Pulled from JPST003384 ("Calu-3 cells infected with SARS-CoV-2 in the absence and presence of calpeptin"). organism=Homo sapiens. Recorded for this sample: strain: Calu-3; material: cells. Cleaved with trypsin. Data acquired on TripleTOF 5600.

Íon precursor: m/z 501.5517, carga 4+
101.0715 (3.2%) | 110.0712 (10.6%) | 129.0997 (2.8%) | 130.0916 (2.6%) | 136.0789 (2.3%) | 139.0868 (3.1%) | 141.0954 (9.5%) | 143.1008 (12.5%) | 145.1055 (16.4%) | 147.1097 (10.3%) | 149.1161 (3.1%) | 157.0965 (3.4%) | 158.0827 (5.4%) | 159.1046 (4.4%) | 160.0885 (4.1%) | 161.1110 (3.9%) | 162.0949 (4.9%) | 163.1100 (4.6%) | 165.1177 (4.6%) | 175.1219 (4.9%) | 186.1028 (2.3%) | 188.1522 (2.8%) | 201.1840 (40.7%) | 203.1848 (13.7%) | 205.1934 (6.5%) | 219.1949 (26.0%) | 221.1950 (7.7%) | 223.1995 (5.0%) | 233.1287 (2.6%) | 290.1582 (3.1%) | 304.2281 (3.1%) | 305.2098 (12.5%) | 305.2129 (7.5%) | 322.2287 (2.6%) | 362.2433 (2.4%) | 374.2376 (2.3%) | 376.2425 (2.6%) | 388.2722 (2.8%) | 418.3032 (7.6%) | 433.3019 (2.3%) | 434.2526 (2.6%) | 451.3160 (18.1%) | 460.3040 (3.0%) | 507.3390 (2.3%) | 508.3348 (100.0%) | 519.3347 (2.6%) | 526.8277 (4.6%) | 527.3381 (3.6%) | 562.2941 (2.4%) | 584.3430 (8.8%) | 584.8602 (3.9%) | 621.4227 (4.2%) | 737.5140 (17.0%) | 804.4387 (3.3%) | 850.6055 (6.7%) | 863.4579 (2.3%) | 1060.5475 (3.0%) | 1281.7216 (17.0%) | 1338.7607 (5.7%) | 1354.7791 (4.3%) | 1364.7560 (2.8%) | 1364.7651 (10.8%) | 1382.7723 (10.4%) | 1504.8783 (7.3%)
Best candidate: (+304.21)-K(+304.21)LSDDNTIGK(+304.21), confident, 99%
PTMs: an iTRAQ 8-plex tag on the N-terminus, an iTRAQ 8-plex tag on K1 and an iTRAQ 8-plex tag on K10
Calculated mass: 2002.1827 Da
Protein: Spectrin alpha chain, non-erythrocytic 1 (SPTAN1, Q13813)
Protein positions: 1829-1838
Measured neutral mass: 2002.178 Da
Order not fixed by the main ion series: S3-D4
Assigned peaks: tag ion 305.2129, y1 451.3160, b3-H2O^2 460.3040, y2 508.3348, b4^2 526.8277, b5^2 584.3430, y3 621.4227, b1 737.5140, b2 850.6055, b6 1281.7216, a7 1354.7791, b7-H2O 1364.7651, b7 1382.7723